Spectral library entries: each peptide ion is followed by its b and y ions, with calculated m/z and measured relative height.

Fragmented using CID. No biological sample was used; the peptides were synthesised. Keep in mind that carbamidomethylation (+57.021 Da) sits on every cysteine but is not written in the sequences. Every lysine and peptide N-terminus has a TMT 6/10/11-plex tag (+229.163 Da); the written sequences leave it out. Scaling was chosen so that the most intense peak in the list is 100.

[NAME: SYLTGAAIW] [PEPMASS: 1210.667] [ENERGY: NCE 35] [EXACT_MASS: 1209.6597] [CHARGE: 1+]
Peak m/z	Abundance	ion
480.27	5.0	b2
593.35	10.0	b3
694.40	10.0	b4
751.42	12.0	b5
822.46	37.0	b6
893.49	84.0	b7
1006.58	100.0	b8

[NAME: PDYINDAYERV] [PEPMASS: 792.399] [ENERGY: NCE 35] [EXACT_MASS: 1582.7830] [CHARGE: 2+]
Peak m/z	Abundance	ion
274.19	4.2	y2
442.25	56.2	b2
566.29	2.1	y4
605.31	12.5	b3
637.33	97.9	y5
718.40	12.5	b4
733.86	35.4	b10++
752.36	4.2	y6
832.44	6.2	b5
866.40	6.2	y7
947.47	100.0	b6
979.48	8.3	y8
1018.50	16.7	b7
1142.55	62.5	y9
1181.57	10.4	b8
1257.57	2.1	y10
1310.61	12.5	b9

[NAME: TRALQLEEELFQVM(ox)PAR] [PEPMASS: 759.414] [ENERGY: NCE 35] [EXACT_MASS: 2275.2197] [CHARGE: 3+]
Peak m/z	Abundance	ion
343.21	20.0	y3
490.24	10.0	y4
521.32	30.0	b7++
585.84	40.0	b8++
589.31	20.0	y5
650.36	70.0	b9++
706.90	100.0	b10++
717.37	20.0	y6
780.44	40.0	b11++
844.46	80.0	b12++
864.44	20.0	y7
894.00	40.0	b13++
895.46	20.0	y15++
967.52	30.0	b14++
977.52	10.0	y8

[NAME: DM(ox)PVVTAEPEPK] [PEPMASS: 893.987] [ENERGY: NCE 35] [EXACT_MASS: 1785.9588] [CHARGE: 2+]
Peak m/z	Abundance	ion
345.20	32.0	b1
376.28	10.0	y1
473.33	100.0	y2
492.23	13.0	b2
602.37	2.0	y3
688.35	11.0	b4
699.42	81.0	y4
721.89	1.0	y11++
787.42	24.0	b5
828.47	10.0	y5
899.50	2.0	y6
959.51	11.0	b7
1000.55	27.0	y7
1088.55	51.0	b8
1099.62	13.0	y8
1185.60	2.0	b9
1198.69	2.0	y9
1295.74	21.0	y10
1314.64	45.0	b10
1411.70	2.0	b11
1442.78	20.0	y11

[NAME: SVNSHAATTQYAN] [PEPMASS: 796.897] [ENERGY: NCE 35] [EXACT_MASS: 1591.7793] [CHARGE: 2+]
Peak m/z	Abundance	ion
413.22	6.8	b6++
448.74	6.8	b7++
499.27	6.8	b8++
530.31	2.3	b3
532.24	13.6	y10++
549.79	4.5	b9++
596.27	4.5	y5
613.82	38.6	b10++
617.35	4.5	b4
695.35	68.2	b11++
730.87	100.0	b12++
754.40	15.9	b5
768.35	4.5	y7
825.44	15.9	b6
896.48	15.9	b7
997.53	11.4	b8
1098.57	4.5	b9